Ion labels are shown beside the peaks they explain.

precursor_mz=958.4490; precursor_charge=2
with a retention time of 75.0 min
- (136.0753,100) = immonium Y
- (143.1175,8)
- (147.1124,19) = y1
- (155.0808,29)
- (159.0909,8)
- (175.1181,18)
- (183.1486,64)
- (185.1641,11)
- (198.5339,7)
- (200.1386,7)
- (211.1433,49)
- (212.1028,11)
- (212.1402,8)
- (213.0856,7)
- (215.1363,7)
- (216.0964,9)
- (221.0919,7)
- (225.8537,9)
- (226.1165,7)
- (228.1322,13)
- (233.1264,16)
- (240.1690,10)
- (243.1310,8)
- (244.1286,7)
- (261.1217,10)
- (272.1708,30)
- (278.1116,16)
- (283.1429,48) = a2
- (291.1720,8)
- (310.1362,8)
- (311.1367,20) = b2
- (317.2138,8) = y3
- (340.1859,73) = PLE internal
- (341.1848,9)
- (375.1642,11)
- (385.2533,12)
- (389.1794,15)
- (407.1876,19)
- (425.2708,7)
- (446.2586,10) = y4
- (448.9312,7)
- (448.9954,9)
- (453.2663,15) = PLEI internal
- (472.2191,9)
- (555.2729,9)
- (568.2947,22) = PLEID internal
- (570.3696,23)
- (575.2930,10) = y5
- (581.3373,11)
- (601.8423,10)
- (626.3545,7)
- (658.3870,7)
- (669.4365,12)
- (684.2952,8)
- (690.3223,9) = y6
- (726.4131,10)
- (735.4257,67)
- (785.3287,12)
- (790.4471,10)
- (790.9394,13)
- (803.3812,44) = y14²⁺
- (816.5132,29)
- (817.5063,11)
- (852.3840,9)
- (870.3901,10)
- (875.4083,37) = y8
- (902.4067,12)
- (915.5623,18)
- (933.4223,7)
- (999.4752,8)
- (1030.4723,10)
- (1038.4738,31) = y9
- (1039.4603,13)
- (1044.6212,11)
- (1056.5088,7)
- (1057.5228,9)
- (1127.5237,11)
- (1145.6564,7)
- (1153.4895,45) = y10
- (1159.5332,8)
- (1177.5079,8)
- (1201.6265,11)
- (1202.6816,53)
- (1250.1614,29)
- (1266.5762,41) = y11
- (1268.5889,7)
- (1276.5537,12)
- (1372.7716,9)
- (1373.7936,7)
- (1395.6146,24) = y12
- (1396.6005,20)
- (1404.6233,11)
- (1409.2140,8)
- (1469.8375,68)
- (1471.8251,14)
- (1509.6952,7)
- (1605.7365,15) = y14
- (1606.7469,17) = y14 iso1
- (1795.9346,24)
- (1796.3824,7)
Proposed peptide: FYPLEIDYGQDEEAVK (99%)
PTMs: none; Chemical formula: C88H126N18O30; Theoretical neutral mass: 1914.8887 Da; Precursor error: -2.8 ppm; Bonds covered: 11 of 15; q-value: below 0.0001; Protein match: Poly [ADP-ribose] polymerase 1 (PARP1, P09874); Protein positions: 638-653; Species: Homo sapiens
Probably co-isolated: YGGPPPDSVYSGVQPGIGTEVFVGKIPR, 3+, precursor 958.50. Ions: 175.1181 (y1), 221.0919 (b2), 272.1708 (y2), 278.1116 (b3), 375.1642 (b4), 385.2533 (y3), 472.2191 (b5), 570.3696 (y5), 669.4365 (y6), 684.2952 (b7), 870.3901 (b9), 1145.6564 (y10), 1177.5079 (b12), 1202.6816 (y11), 1404.6233 (b14), 1469.8375 (y14)

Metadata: Sample: Homo sapiens. The sample: strain: HEK293; material: cell lysate; extract: GFP-Trap affinity pull-down. Proteins were proteolysed with trypsin. Run on Q Exactive HF-X, fragmented with HCD.